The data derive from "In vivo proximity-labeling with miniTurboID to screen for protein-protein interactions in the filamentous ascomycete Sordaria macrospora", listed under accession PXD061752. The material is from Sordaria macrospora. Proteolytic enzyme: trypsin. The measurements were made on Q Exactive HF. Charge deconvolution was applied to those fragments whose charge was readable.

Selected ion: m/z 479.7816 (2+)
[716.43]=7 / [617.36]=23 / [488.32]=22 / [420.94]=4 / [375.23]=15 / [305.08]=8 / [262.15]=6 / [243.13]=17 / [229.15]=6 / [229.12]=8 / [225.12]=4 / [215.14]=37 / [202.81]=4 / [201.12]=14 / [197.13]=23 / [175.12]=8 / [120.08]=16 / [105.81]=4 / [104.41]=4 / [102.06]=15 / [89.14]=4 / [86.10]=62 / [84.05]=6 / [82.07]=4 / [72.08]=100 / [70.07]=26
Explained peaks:
ion	m/z
y1	175.12
y2	262.15
y3	375.23
y4	488.32
y5	617.36
y6	716.43
b2	243.13
b2-H2O	225.12
a1	102.06
a2	215.14
internal-LS	201.12
internal-VE	229.12
Imm-V	72.08
Imm-E-H2O	84.05
Imm-L/I	86.10
Proposed peptide: ELVEILSR
Chance of being right: 99%
Runners-up: none close
Modified residues: none; Calculated mass: 957.5495 Da; Mass error: -0.9 ppm; Bond coverage: 6 of 7; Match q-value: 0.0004; Protein: Protein transport protein SEC31 (SMACR_06728, A0A8S8ZL78); Protein positions: 1126-1133